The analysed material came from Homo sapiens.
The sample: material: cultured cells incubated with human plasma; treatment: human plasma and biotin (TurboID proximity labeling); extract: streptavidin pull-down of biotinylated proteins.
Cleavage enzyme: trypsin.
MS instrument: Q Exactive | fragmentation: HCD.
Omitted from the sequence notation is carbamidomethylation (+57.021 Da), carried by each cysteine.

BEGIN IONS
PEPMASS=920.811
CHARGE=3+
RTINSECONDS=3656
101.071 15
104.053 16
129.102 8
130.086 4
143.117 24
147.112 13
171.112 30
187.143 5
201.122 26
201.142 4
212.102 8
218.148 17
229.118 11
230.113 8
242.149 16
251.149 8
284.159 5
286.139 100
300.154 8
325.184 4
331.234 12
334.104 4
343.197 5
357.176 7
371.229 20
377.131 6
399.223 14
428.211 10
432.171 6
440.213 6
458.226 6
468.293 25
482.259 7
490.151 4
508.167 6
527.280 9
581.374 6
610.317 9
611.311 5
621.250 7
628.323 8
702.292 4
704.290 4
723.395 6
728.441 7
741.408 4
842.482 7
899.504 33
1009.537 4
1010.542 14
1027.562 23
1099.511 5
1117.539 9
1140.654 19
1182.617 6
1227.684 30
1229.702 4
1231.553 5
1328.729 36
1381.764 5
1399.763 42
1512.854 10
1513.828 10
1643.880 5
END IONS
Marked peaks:
* 147.112 = y1 +K
* 218.148 = y2 +A
* 331.234 = y3 +L
* 468.293 = y4 +H
* 581.374 = y5 +L
* 728.441 = y6 +F
* 842.482 = y7 +N
* 899.504 = y8 +G
* 1027.562 = y9 +Q
* 1140.654 = y10 +L
* 1227.684 = y11 +S
* 1328.729 = y12 +T
* 1399.763 = y13 +A
* 1512.854 = y14 +L
* 1643.880 = y15 +M
* 171.112 = b2 +VA
* 286.139 = b3 +D
* 399.223 = b4 +L
* 527.280 = b5 +Q
* 628.323 = b6 +T
* 741.408 = b7 +L
* 1117.539 = b11
* 129.102 = y1-H2O
* 130.086 = y1-NH3
* 201.122 = y2-NH3
* 1010.542 = y9-NH3
* 1381.764 = y13-H2O
* 610.317 = b6-H2O
* 611.311 = b6-NH3
* 723.395 = b7-H2O
* 1099.511 = b11-H2O
* 1231.553 = b12-NH3
* 143.117 = a2
* 371.229 = a4
* 212.102 = int. QT-H2O
* 229.118 = int. DL
* 230.113 = int. QT
* 242.149 = int. LQ
* 251.149 = int. LH
* 300.154 = int. ADL
* 325.184 = int. LQT-H2O
* 334.104 = int. SDM
* 343.197 = int. LQT
* 357.176 = int. DLQ
* 377.131 = int. SSSD
* 428.211 = int. ADLQ
* 458.226 = int. DLQT
* 101.071 = immonium Q
* 104.053 = immonium M
Ranking:
  VADLQTLSSSDMLATSLQGNFLHLAK, very strong, 99%
Modifications: none; Theoretical neutral mass: 2759.4164 Da; Share of listed intensity explained: 90%; From protein: Stabilin-2 (STAB2, Q8WWQ8); Residues: 1071-1096; Species: Homo sapiens; Order not fixed by the main ion series: V1-A2, S8-D11